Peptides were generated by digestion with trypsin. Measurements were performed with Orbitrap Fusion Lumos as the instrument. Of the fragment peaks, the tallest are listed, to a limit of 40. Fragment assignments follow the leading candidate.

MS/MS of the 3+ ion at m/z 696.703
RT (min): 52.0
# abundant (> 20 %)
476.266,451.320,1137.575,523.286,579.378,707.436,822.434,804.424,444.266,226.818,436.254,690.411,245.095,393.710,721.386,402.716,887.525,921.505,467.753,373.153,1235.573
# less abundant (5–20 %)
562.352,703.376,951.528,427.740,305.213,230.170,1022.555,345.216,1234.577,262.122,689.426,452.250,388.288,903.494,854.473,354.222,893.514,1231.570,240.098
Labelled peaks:
ion	m/z
y1 +K[TMTpro]	451.320
y2 +Q	579.378
y3 +Q	707.436
y3 2+	354.222
y4 +M[Oxidation]	854.473
y4 2+	427.740
y5 +P	951.528
y5 2+	476.266
b1 +[TMTpro]-M	436.254
b2 +S	523.286
b4 +PT	721.386
b5 +T	822.434
b6 +V	921.505
b7 +T	1022.555
b8 +D	1137.575
y2-NH3	562.352
y3-H2O	689.426
y3-NH3	690.411
y5-CH4SO	887.525
y5-CH4SO 2+	444.266
y5-NH3 2+	467.753
b4-H2O	703.376
b5-H2O	804.424
b6-H2O	903.494
a6	893.514
internal PM[Oxidation]	245.095
internal PM[Oxidation]Q	373.153
tag ion	305.213
Peptide matches: {"[TMTpro]-MSPTTVTDPM[Oxidation]QQK[TMTpro]": "99%"}
Theoretical neutral mass: 2087.0888 Da
Intensity explained: 82%
Backbone bonds with an ion: 11 of 12
Order not fixed by the main ion series: P3-T4